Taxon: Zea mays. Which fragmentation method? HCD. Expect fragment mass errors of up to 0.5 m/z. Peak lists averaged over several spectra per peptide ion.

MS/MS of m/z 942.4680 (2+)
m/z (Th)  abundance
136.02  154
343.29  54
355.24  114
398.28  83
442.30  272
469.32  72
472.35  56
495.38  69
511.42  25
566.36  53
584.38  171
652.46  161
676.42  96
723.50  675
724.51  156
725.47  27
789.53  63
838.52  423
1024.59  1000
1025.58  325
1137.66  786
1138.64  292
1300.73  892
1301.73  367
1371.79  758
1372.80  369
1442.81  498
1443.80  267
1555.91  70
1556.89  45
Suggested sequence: AAADLAAYLWDAYLGGSR
Confidence in the match: 99%
Also possible: -
Modifications: none
Elemental formula: C86H126N22O26
Calculated mass: 1882.9214 Da
Cleavages seen: 9 of 17
Order taken from the database: A1-D4, Y13-R18
Peak annotations: 136.02 (immonium Y); 442.30 (b5); 472.35 (y5-NH3); 495.38 (b6-H2O); 566.36 (b7-H2O); 584.38 (b7); 652.46 (y6); 723.50 (y7); 724.51 (y7 13C); 838.52 (y8); 1024.59 (y9); 1025.58 (y9 13C); 1137.66 (y10); 1138.64 (y10 13C); 1300.73 (y11); 1301.73 (y11 13C); 1371.79 (y12); 1372.80 (y12 13C); 1442.81 (y13); 1443.80 (y13 13C); 1555.91 (y14); 1556.89 (y14 13C)